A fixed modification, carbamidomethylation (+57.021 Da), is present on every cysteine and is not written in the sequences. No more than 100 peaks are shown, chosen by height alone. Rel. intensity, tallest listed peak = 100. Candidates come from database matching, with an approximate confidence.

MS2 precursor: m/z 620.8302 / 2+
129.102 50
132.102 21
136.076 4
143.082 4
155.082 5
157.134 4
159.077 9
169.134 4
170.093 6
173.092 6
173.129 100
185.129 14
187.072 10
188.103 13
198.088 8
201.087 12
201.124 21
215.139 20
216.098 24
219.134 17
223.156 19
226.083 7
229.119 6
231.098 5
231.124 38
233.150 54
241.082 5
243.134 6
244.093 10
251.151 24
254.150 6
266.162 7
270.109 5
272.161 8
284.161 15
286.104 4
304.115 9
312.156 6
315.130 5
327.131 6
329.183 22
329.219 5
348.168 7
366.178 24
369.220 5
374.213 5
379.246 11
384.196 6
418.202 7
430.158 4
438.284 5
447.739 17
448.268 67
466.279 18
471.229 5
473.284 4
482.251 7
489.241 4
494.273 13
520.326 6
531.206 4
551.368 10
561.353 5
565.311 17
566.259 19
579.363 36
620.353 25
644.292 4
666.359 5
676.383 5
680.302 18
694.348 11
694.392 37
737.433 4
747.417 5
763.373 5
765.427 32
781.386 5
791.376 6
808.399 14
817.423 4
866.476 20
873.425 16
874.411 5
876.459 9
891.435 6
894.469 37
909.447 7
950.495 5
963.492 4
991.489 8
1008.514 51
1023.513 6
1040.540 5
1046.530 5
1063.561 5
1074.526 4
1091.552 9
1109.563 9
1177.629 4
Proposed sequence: SIKHIDAENTL, probability 0.99
Modifications: none
Cleavages seen: 9 of 10
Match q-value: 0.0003
Fragment annotation: 132.102: y1+ | 159.077: internal-DA-CO | 173.092: internal-AE-CO | 173.129: a2+ | 187.072: internal-DA | 188.103: internal-NT-CO | 198.088: internal-NT-H2O | 201.087: internal-AE | 201.124: b2+ | 215.139: y2-H2O+ | 216.098: internal-NT | 223.156: internal-HI-CO | 226.083: internal-EN-H2O | 229.119: internal-ID | 233.150: y2+ | 244.093: internal-EN | 251.151: internal-HI | 266.162: internal-KH | 315.130: internal-AEN | 329.183: y3-H2O+ | 329.219: b3+ | 366.178: internal-HID | 374.213: b7-H2O++ | 379.246: internal-IKH | 430.158: internal-DAEN | 438.284: a4+ | 447.739: b8++ | 448.268: b4-H2O+ | 466.279: b4+ | 494.273: internal-KHID | 551.368: a5+ | 561.353: b5-H2O+ | 579.363: b5+ | 644.292: y6-H2O+ | 676.383: b6-H2O+ | 694.392: b6+ | 737.433: a7+ | 747.417: b7-H2O+ | 765.427: b7+ | 866.476: a8+ | 876.459: b8-H2O+ | 894.469: b8+ | 991.489: b9-NH3+ | 1008.514: b9+ | 1023.513: y9-NH3+ | 1040.540: y9+ | 1091.552: b10-H2O+ | 1109.563: b10+

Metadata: The biological source of the sample is Caenorhabditis elegans. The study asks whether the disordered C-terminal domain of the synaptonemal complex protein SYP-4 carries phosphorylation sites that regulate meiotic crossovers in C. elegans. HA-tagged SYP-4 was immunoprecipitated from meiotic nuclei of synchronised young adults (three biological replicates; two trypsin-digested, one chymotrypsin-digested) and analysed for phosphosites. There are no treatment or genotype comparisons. Sample details: strain: syp-4::ha(ie29); gfp::cosa-1(meIs8); genotype: HA-tagged SYP-4, GFP-tagged COSA-1; material: meiotic nuclei from germline; time: young adult (48 hours after L1); medium: peptone-enriched nematode growth medium with E. coli OP50; treatment: bait: anti-HA antibody (SYP-4::HA); extract: anti-HA immunoprecipitation, in-gel digestion. Protease: chymotrypsin.